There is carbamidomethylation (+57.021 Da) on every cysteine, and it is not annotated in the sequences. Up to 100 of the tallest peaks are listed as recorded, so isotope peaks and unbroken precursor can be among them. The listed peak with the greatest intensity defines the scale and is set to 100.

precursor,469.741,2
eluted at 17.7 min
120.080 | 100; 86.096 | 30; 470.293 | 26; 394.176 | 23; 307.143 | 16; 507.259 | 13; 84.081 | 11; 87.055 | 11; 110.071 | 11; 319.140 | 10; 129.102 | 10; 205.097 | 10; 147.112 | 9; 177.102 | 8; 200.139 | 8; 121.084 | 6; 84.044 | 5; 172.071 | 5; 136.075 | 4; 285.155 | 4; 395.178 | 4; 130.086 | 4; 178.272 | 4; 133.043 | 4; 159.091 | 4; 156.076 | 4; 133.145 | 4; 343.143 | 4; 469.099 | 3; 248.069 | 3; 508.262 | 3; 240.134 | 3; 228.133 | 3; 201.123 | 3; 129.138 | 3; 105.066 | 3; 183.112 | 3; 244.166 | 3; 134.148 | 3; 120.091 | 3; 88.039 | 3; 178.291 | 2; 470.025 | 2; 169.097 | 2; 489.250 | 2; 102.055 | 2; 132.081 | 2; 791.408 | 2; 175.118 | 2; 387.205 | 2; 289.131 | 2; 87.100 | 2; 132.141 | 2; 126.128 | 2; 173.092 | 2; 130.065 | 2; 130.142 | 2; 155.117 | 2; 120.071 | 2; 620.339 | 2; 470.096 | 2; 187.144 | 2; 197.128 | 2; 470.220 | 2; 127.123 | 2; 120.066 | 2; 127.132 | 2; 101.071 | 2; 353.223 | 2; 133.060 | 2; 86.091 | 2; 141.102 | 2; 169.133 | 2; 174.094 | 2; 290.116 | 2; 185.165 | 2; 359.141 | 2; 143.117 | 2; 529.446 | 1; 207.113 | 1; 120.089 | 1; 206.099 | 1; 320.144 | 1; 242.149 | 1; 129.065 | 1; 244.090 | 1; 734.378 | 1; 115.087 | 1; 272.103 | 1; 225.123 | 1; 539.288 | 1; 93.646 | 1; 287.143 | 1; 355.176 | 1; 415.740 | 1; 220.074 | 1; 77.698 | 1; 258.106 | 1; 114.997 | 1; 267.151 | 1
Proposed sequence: FGNILSCK, 0.99
Mods: only the fixed ones | Elemental formula: C41H67N11O12S | Intensity explained: 65% | Bonds covered: 7 of 7 | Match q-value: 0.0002 | Measured neutral mass: 937.467 Da | Residues whose order the peaks leave open: none
Assigned peaks:
imm(F) 120.080
imm(L/I) 86.096
y3 394.176
y2 307.143
y4 507.259
imm(K-NH3) 84.081
imm(N) 87.055
b3 319.140
y1-H2O 129.102
b2 205.097
y1 147.112
a2 177.102
int. NI-CO 200.139
imm(F) isotope 121.084
int. GN 172.071
int. GNI 285.155
y3 isotope 395.178
y1-NH3 130.086
imm(C(cam)) 133.043
int. SC 248.069
y4 isotope 508.262
int. NI 228.133
int. LS 201.123
int. LS-H2O 183.112
y4-H2O 489.250
y7 791.408
y7-H2O++ 387.205
y2-H2O 289.131
imm(L/I) isotope 87.100
y5 620.339
y2-NH3 290.116
b2 isotope 206.099
b3 isotope 320.144
int. SC-CO 220.074

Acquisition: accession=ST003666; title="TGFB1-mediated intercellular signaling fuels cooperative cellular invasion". In terms of species, the sample is from Homo sapiens. Digested with trypsin. How were the spectra acquired? On Thermo Orbitrap Fusion Lumos Tribrid, using HCD.